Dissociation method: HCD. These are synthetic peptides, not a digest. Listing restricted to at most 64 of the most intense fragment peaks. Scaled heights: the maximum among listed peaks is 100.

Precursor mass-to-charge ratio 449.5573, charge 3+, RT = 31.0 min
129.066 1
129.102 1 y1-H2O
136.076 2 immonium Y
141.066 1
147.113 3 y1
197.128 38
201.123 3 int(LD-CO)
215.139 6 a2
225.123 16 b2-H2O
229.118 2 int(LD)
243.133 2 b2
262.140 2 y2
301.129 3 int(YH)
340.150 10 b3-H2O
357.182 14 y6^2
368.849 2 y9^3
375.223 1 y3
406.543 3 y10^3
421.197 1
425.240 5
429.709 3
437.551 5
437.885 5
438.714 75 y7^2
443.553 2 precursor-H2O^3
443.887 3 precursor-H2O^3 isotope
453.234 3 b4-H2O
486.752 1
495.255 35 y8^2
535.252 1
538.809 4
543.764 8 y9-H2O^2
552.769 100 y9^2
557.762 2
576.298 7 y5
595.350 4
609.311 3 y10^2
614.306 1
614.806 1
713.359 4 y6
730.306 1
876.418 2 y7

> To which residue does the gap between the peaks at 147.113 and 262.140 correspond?
Observed difference: 115.027. Matching residue: aspartate (D). Residue mass: 115.027.

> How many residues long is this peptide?
11 residues long.

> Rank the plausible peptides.
1. ELDLYHSNLDK - 99%